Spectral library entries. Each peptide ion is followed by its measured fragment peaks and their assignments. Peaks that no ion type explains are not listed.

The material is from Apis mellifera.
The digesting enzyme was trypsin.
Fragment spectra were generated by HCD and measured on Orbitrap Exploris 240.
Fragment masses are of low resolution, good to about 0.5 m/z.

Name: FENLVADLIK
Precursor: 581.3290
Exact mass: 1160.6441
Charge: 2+
1) (129.13, 134) (y1-18)
2) (130.18, 162) (y1-17)
3) (147.15, 290) (y1)
4) (249.24, 1000) (a2)
5) (260.19, 198) (y2)
6) (277.22, 486) (b2)
7) (373.29, 212) (y3)
8) (391.20, 221) (b3)
9) (488.37, 118) (y4)
10) (559.42, 199) (y5)
11) (658.48, 226) (y6)
12) (885.67, 111) (y8)
Estimated probability: 0.99